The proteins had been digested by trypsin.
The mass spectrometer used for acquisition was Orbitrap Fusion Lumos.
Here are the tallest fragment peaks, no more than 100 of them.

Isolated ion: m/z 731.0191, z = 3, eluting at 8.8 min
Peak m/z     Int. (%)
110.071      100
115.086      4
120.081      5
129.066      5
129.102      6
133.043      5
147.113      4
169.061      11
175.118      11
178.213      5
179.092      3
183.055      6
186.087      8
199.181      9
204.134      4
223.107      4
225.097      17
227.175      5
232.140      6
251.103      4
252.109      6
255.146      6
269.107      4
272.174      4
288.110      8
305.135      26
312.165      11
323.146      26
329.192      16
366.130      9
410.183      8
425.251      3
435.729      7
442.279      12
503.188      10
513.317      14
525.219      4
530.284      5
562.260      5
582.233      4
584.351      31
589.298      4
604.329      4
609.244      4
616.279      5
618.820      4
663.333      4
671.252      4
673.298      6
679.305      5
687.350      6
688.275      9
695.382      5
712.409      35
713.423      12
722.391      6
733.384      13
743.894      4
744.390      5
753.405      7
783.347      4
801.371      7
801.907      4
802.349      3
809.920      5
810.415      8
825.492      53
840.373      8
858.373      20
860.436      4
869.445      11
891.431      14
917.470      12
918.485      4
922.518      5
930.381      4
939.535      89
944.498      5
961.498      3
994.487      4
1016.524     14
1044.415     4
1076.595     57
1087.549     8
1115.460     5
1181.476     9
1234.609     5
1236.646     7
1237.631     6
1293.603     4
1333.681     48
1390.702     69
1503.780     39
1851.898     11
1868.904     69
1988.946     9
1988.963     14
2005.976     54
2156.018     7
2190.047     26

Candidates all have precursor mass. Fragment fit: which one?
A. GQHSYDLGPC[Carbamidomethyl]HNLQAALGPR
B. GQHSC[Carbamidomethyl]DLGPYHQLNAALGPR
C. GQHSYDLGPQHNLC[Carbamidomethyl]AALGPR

Answer: A
Matched b and y ions by option: 25 for A, 15 for B and 21 for C.

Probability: 99%
Interpreted peaks:
ion	m/z
y1	175.118
y2	272.174
y3	329.192
y4	442.279
y5	513.317
y6	584.351
y7	712.409
y8	825.492
y9	939.535
y10	1076.595
y11	1236.646
y11²⁺	618.820
y12	1333.681
y13	1390.702
y14	1503.780
y15²⁺	809.920
y16²⁺	891.431
y17	1868.904
y18	2005.976
b2	186.087
b3	323.146
b4	410.183
b6	688.275
b8	858.373
b10	1115.460
y2-NH3	255.146
y3-NH3	312.165
y4-NH3	425.251
y7-NH3	695.382
y9-NH3	922.518
y10-NH3²⁺	530.284
y13-NH3²⁺	687.350
y14-NH3²⁺	743.894
y17-NH3	1851.898
y18-NH3	1988.946
y18-H2O²⁺	994.487
b2-NH3	169.061
b3-H2O	305.135
b6-NH3	671.252
b7-H2O	783.347
b8-H2O	840.373
internal SY-CO	223.107
internal HS	225.097
internal SY	251.103
internal HN	252.109
internal SYD	366.130
internal HSYD	503.188
imm(H)	110.071
imm(C(cam))	133.043
y14-NH3²⁺+i	744.390
y15²⁺+i	810.415